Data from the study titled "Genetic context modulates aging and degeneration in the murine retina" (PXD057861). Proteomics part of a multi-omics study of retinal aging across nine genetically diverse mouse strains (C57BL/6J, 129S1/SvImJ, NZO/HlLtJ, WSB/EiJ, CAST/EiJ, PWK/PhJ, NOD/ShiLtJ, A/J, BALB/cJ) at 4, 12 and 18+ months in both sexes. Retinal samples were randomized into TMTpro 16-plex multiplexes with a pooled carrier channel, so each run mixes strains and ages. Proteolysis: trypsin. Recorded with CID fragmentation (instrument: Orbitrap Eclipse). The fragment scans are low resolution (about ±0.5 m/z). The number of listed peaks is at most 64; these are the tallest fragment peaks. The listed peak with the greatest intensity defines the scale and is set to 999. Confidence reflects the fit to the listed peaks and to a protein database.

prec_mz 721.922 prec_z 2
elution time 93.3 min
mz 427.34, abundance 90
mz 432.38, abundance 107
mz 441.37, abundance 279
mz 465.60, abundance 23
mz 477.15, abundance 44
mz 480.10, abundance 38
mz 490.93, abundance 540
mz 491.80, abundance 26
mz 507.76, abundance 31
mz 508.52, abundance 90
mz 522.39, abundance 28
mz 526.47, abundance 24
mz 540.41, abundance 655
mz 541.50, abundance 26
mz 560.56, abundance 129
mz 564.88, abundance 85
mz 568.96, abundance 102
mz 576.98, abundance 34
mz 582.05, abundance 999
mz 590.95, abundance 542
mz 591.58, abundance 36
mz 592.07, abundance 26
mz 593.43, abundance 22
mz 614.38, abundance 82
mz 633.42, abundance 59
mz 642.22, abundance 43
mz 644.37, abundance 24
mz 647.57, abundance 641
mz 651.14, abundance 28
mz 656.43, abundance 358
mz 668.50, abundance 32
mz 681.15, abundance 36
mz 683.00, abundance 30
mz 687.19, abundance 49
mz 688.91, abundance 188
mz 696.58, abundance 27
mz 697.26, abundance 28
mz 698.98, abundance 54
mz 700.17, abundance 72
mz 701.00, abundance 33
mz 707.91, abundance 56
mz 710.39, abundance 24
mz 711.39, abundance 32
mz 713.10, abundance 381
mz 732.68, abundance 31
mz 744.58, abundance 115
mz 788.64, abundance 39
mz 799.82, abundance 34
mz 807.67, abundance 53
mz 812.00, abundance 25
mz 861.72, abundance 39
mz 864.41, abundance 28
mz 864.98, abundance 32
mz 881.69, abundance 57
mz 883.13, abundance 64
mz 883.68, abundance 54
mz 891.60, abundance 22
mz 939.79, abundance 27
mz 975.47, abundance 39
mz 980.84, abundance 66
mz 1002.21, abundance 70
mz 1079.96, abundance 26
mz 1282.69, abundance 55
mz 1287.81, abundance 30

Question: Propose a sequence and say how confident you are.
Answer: (+304.21)-AALPSHVVTML
Match confidence: 0.95

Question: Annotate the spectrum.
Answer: 432.38 -> b6-18^2 | 441.37 -> b6^2 | 490.93 -> b7^2 | 540.41 -> b8^2 | 560.56 -> b3 | 590.95 -> b9^2 | 656.43 -> b10^2 | 713.10 -> precursor-18^2 | 744.58 -> b5 | 881.69 -> b6 | 883.68 -> y8 | 980.84 -> b7

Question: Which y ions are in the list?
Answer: y8.

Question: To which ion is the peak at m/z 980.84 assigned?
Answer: At m/z 980.84: b7, corresponding to the first 7 residues (AALPSHV), charge 1+.

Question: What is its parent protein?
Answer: Citrate synthase, mitochondrial (Cs, Q9CZU6), residues 145 to 155 (not unique: other genes encoding it, 1).